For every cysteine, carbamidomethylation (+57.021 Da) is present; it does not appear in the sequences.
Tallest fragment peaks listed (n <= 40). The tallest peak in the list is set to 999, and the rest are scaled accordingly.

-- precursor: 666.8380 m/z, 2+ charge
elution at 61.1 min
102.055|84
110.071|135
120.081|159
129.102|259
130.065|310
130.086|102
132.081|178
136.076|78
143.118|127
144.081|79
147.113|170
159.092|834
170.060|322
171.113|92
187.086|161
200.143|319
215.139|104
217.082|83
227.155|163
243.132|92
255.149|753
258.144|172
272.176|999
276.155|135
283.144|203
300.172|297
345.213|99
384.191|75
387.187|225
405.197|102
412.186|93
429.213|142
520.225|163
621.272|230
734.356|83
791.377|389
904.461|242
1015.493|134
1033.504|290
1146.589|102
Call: WLELGLTDEEK
Confidence: confident
Formula: C60H93N13O21; Share of listed intensity explained: 64%; Bonds covered: 10 of 10; Source protein: DNA-directed RNA polymerase subunit beta (rpoB, P0A8V4); Residues: 997-1007; Order not shown by the fragments: none
Annotation:
147.113,y1
276.155,y2
405.197,y3
520.225,y4
621.272,y5
734.356,y6
791.377,y7
904.461,y8
1033.504,y9
1146.589,y10
300.172,b2
429.213,b3
129.102,y1-H2O
130.086,y1-NH3
258.144,y2-H2O
387.187,y3-H2O
1015.493,y9-H2O
272.176,a2
143.118,int. LG-CO
171.113,int. LG
215.139,int. LT
217.082,int. TD
243.132,int. LE
102.055,imm E
159.092,imm W

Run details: Sample species: Escherichia coli. Protease used: trypsin. Note that the data were acquired on Q Exactive with HCD fragmentation.